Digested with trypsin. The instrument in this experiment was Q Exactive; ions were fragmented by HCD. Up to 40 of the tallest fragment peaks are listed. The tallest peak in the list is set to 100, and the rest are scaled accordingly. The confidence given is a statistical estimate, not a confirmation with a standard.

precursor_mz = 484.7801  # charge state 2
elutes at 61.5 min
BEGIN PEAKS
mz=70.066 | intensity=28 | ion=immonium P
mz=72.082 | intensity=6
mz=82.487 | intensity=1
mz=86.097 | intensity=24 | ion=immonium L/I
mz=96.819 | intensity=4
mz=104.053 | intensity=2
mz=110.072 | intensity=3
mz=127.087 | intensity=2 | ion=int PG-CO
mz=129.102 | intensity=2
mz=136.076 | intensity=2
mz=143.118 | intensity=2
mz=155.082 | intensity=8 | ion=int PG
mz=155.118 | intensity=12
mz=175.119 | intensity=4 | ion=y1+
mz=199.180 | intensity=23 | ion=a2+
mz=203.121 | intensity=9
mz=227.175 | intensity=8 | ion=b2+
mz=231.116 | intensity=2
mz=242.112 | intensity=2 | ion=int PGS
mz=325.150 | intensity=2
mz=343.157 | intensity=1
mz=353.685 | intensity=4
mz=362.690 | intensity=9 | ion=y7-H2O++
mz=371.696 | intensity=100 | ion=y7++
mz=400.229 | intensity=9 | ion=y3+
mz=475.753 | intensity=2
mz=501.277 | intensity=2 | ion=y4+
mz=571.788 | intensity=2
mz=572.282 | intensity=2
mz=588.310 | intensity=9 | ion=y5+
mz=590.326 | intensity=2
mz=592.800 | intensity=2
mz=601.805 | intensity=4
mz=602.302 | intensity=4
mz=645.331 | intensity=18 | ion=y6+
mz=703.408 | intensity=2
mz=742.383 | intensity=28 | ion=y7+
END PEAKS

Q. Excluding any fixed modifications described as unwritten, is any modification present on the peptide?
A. No modifications to list.

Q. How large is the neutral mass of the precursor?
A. From (m/z − 1.00728) × 2 we get 967.546 Da.

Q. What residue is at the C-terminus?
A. R, that is, arginine.

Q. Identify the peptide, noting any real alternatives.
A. LLPGSTPQR
Confidence in the match: near certain

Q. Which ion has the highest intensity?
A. m/z 371.696 represents y7++, namely the last 7 residues (PGSTPQR), charge 2+.

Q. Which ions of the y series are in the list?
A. y1, y3, y4, y5, y6 and y7.

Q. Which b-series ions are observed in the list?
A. b2.

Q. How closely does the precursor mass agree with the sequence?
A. Taking 484.7798 as the calculated m/z, the error equals +0.6 ppm.